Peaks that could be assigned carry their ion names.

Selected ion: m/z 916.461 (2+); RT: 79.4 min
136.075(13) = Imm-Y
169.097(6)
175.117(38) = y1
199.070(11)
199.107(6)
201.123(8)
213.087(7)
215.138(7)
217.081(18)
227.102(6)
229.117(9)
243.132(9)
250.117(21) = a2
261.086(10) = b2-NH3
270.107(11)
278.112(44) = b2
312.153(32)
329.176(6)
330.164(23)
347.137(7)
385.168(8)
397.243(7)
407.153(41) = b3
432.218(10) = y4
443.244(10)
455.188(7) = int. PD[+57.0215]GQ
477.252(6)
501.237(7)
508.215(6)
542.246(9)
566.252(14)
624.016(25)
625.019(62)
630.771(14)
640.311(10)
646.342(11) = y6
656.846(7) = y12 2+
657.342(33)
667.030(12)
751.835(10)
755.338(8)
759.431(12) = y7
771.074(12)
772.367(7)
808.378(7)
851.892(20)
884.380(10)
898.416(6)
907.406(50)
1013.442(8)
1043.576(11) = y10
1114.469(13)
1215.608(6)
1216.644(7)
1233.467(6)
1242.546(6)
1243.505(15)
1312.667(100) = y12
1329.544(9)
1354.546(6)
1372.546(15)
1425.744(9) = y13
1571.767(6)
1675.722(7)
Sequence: NYELPD[+57.0215]GQVITIGAER, probability 0.75
Observed mass: 1830.907 Da

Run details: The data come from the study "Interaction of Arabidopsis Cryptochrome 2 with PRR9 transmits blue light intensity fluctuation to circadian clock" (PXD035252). Taxon: Arabidopsis thaliana. The study asks how blue light intensity reaches the Arabidopsis circadian clock, showing that CRY2 binds the clock protein PRR9 and limits its phosphorylation. Immunoprecipitation-mass spectrometry of PRR9-GFP from blue-light-exposed transgenic seedlings, in biological replicates, was used to map in vivo PRR9 phosphorylation sites. Sample conditions: genotype: PRR9:PRR9-GFP transgenic; material: seedlings; treatment: blue light 40 µmol m-2 s-1; time: 5 h blue light from ZT0 (ZT5); medium: MS medium with 3% sucrose; extract: GFP-Trap immunoprecipitation of PRR9-GFP, on-bead trypsin digest. Protease used: trypsin. Instrument: Orbitrap Fusion Lumos, HCD.